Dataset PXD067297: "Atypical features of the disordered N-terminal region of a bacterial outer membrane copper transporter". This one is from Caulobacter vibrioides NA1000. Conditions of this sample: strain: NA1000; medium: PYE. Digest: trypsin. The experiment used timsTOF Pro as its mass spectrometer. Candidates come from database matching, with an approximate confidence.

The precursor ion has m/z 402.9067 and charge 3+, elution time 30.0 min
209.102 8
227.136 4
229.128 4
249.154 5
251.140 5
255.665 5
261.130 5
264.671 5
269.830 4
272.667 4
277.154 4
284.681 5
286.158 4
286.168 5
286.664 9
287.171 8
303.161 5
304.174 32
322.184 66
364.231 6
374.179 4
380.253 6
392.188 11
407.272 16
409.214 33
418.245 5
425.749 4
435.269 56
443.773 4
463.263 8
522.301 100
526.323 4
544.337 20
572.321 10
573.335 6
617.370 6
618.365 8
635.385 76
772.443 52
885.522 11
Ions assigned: 209.102 -> b2, 229.128 -> y2-NH3, 277.154 -> internal LY, 286.664 -> b5++, 304.174 -> b3-H2O, 322.184 -> b3, 364.231 -> internal ILH, 392.188 -> y3-NH3, 407.272 -> a4, 409.214 -> y3, 435.269 -> b4, 522.301 -> y4, 572.321 -> b5, 618.365 -> y5-NH3, 635.385 -> y5, 772.443 -> y6, 885.522 -> y7
Peptide candidates:
  HAILHLLYAR, 99%
Chemical formula: C57H91N17O12
Precursor error: -4.2 ppm
Cleavages seen: 6 of 9
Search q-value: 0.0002
Specificity: one end was not made by the enzyme
Order taken from the database: H1-A2, Y8-R10